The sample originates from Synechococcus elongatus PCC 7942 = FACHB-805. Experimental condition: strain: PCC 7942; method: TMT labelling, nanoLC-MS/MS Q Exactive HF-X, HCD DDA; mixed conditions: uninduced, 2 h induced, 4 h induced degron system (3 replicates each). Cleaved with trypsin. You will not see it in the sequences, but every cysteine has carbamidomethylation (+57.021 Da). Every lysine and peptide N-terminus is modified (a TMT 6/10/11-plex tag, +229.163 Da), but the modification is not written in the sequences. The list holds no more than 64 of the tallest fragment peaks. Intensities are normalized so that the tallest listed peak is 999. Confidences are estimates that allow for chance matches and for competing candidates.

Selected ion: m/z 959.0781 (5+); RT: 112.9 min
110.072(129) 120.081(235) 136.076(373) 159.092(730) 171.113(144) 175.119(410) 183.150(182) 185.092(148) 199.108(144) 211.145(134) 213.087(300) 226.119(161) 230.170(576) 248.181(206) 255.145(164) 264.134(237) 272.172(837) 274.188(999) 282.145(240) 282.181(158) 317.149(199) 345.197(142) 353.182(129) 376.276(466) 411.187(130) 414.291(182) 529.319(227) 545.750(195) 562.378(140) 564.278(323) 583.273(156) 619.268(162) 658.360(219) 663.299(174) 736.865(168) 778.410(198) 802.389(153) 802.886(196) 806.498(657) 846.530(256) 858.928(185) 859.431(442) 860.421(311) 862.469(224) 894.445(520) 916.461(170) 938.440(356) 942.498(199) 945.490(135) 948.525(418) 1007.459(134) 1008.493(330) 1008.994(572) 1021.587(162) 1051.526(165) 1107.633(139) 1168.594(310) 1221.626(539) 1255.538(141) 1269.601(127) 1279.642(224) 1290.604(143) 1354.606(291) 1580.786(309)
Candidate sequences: {"AINESDM(ox)TM(ox)VPDPTTAWIDPFMKEPTLSMICTIYEPR": "85%"}
Mods: oxidation on M7 and oxidation on M9; Precursor error: +9.9 ppm; Explained intensity: 37%; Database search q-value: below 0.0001; Precursor neutral mass: 4790.354 Da; Order not fixed by the main ion series: A1-I2, N3-D6, M7-D19, P20-E24, P25-L27, S28-M29, T32-I33, Y34-E35
Annotated peaks: 120.081 imm(F) | 136.076 imm(Y) | 159.092 imm(W) | 175.119 y(1)+ | 230.170 tag ion | 255.145 y(2)-NH3+ | 272.172 y(2)+ | 411.187 internal PDPT | 414.291 b(2)+ | 564.278 y(4)+ | 583.273 y(9)-NH3++ | 778.410 y(6)+ | 859.431 b(6)+ | 862.469 internal PFMKE | 938.440 y(7)+ | 1051.526 y(8)+ | 1221.626 y(18)++ | 1269.601 y(10)+ | 1580.786 y(13)+